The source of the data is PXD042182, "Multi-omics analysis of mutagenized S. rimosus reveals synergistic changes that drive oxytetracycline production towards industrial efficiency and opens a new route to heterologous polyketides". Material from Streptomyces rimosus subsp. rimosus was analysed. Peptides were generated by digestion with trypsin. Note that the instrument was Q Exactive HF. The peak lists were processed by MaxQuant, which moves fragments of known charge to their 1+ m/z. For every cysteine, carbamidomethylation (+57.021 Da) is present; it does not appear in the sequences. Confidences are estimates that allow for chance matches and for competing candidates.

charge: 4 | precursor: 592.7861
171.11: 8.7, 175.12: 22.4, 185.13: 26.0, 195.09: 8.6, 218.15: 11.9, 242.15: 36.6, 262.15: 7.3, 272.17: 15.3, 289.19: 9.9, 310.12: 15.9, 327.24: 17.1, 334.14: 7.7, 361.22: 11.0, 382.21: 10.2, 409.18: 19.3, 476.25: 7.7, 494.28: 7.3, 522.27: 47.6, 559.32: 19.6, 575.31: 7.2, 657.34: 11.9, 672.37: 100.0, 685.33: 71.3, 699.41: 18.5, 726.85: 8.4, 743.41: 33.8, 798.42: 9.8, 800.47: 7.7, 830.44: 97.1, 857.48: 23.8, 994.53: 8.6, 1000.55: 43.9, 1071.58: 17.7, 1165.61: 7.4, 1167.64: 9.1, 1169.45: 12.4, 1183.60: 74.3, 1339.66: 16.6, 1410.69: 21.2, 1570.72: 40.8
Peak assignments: y2 (218.15); y3 (289.19); y7 (699.41); y9 (857.48); y10 (994.53); y13 (1339.66); y14 (1410.69); y15 (1570.72); b2 (195.09); b3 (310.12); b4 (409.18); b5 (522.27); b6 (685.33); b7 (798.42); a6 (657.34)
Sequence: GHDVLYICATDEHGTPAELAAK - 0.99
Modifications: only the fixed ones
Calculated monoisotopic mass: 2367.1165 Da
Bond coverage: 13 of 21
Taxon: Streptomyces rimosus